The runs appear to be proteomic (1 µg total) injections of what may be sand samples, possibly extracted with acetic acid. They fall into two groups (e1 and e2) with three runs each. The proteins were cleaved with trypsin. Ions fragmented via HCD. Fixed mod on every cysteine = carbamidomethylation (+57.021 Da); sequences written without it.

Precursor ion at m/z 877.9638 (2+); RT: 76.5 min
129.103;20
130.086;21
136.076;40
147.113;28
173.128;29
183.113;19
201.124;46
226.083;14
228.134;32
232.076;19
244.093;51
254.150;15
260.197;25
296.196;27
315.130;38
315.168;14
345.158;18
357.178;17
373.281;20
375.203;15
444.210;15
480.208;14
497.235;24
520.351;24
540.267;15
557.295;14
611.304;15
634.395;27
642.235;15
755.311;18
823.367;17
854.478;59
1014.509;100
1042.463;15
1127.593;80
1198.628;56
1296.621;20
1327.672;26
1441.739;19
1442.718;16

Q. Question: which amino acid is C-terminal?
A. Lysine, i.e. K.

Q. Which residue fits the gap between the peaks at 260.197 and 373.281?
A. The interval measures 113.084 and matches leucine or isoleucine (L/I), residue mass 113.084.

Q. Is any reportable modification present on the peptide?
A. No modification to report.

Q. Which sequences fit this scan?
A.
#1 LSLNEALCGYNFLIK, 99%

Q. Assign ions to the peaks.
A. {"y1": 147.11, "y2": 260.20, "y3": 373.28, "y4": 520.35, "y5": 634.40, "y7": 854.48, "y8": 1014.51, "y9": 1127.59, "y10": 1198.63, "y11": 1327.67, "b2": 201.12, "b5": 557.30, "y1-H2O": 129.10, "y1-NH3": 130.09, "b2-H2O": 183.11, "b3-H2O": 296.20, "b5-NH3": 540.27, "b6-NH3": 611.30, "a2": 173.13, "internal-NE-H2O": 226.08, "internal-LN": 228.13, "internal-NE": 244.09, "internal-NEA": 315.13, "internal-SLN": 315.17, "internal-ALC": 345.16, "internal-LNE": 357.18, "internal-NFL": 375.20, "internal-SLNE": 444.21, "imm. Y": 136.08}

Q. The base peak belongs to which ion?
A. Peak m/z 1014.509 -> y8: the last 8 residues (CGYNFLIK), charge 1+.

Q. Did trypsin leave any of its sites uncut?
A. The peptide contains none.

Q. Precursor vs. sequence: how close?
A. The error is +3.3 ppm relative to the theoretical m/z of 877.9609.